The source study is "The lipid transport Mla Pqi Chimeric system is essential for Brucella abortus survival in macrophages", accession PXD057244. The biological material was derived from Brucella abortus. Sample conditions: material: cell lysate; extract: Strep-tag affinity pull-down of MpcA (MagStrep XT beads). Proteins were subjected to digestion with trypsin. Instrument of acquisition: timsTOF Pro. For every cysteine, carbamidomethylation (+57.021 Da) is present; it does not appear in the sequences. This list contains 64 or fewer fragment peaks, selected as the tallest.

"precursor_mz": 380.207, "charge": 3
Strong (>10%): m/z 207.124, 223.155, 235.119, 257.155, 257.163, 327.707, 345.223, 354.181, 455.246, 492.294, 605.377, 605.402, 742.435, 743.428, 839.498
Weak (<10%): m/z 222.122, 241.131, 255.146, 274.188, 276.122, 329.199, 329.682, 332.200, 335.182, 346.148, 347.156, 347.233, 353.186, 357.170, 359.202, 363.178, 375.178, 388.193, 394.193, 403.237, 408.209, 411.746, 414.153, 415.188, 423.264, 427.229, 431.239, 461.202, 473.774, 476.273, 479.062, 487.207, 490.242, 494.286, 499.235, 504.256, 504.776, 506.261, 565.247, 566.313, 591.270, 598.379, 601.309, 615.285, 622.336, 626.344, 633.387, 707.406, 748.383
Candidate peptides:
  GGGQPHIFAVR - near certain
Molecular formula: C51H79N17O13 | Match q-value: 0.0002 | Measured neutral mass: 1137.599 Da | Residues the ladder does not order: G1-Q4, V10-R11
Marked peaks:
internal PH-CO 207.124
internal PH 235.119
y2-NH3 257.163
y2 274.188
internal IFA 332.200
y3 345.223
internal QPH 363.178
y4 492.294
internal PHIFA 566.313
y5 605.377
y6 742.435
y7 839.498